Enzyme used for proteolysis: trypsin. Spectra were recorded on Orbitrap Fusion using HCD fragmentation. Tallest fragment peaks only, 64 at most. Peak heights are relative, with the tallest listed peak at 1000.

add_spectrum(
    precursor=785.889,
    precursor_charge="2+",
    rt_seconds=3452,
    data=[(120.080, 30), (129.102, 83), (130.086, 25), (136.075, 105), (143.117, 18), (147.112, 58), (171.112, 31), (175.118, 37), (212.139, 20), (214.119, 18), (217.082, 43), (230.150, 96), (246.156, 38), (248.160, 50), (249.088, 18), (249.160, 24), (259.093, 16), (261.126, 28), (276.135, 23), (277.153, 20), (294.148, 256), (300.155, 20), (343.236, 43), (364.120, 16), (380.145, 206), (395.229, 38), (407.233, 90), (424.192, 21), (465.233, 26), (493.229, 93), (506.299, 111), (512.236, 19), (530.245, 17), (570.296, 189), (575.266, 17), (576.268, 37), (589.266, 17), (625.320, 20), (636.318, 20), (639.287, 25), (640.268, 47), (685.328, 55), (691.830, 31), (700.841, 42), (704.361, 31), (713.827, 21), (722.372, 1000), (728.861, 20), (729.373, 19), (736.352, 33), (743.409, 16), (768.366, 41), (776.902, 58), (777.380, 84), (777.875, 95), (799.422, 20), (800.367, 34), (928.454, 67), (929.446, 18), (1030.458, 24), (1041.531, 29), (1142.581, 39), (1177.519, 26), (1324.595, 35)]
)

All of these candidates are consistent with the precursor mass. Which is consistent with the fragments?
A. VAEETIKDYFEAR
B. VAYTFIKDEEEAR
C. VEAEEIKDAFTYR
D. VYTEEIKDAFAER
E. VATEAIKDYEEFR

(A)

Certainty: firm
Peaks accounted for:
- imm. Y, 136.075
- prec-NH3 2+ 13C, 777.875
- prec-NH3 2+, 777.380
- y7, 928.454
- y5, 685.328
- y11 2+, 700.841
- y9, 1142.581
- y2, 246.156
- y1, 175.118
- y6, 800.367
- y12 2+, 736.352
- b2, 171.112
- y11-H2O 2+, 691.830
- imm. F, 120.080
- y8, 1041.531
- y10 2+, 636.318
- b3, 300.155
- b6-H2O, 625.320
- b5-H2O, 512.236
- a2, 143.117
- b5, 530.245